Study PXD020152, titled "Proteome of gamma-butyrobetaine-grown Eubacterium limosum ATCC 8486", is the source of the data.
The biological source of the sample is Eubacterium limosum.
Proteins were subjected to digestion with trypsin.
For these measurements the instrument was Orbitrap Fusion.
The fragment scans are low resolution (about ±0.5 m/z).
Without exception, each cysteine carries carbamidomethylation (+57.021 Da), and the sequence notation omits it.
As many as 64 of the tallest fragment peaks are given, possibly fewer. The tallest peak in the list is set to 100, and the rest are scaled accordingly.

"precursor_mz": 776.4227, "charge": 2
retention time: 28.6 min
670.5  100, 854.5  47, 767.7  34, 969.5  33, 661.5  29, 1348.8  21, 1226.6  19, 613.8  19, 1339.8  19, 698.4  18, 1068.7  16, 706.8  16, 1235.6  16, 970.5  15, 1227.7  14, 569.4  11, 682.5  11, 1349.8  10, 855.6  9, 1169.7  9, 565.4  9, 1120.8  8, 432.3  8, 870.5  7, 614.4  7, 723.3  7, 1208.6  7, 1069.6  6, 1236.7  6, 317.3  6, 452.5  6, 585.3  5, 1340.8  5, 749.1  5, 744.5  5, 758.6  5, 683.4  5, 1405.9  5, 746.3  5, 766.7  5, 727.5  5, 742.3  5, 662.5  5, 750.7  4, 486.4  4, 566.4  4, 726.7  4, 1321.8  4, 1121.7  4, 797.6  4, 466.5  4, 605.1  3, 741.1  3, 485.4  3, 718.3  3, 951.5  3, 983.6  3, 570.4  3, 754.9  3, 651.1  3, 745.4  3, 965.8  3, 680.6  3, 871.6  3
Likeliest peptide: VIIGTVN[+0.9840]GDLHDIGK
Chance of being right: 0.99
Next best: none
Elemental formula: C68H114N18O23
Calculated mass: 1550.8304 Da
Explained intensity: 83%
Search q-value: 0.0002
Order not fixed by the main ion series: V1-I2
Fragment assignments:
670.5  100 <y13 2+>, 854.5  47 <y8>, 767.7  34 <p-H2O 2+>, 969.5  33 <y9>, 661.5  29 <y13-H2O 2+>, 1348.8  21 <b13>, 1226.6  19 <y12>, 613.8  19 <y12 2+>, 1339.8  19 <y13>, 698.4  18 <b7>, 1068.7  16 <y10>, 706.8  16 <?>, 1235.6  16 <b12>, 970.5  15 <y9 13C>, 1227.7  14 <y12 13C>, 569.4  11 <y5>, 682.5  11 <y6>, 1349.8  10 <b13 13C>, 855.6  9 <y8 13C>, 1169.7  9 <y11>, 565.4  9 <b6-H2O>, 1120.8  8 <b11>, 432.3  8 <y4>, 870.5  7 <b9>, 614.4  7 <?>, 723.3  7 <?>, 1208.6  7 <y12-H2O>, 1069.6  6 <y10 13C>, 1236.7  6 <b12 13C>, 317.3  6 <y3>, 452.5  6 <?>, 585.3  5 <?>, 1340.8  5 <y13 13C>, 749.1  5 <?>, 744.5  5 <?>, 758.6  5 <?>, 683.4  5 <y6 13C>, 1405.9  5 <b14>, 746.3  5 <?>, 766.7  5 <?>, 727.5  5 <?>, 742.3  5 <?>, 662.5  5 <?>, 750.7  4 <?>, 486.4  4 <?>, 566.4  4 <b6-H2O 13C>, 726.7  4 <?>, 1321.8  4 <y13-H2O>, 1121.7  4 <b11 13C>, 797.6  4 <y7>, 466.5  4 <b5-H2O>, 605.1  3 <?>, 741.1  3 <?>, 485.4  3 <y9 2+>, 718.3  3 <?>, 951.5  3 <y9-H2O>, 983.6  3 <b10>, 570.4  3 <y5 13C>, 754.9  3 <?>, 651.1  3 <?>, 745.4  3 <?>, 965.8  3 <?>, 680.6  3 <?>, 871.6  3 <b9 13C>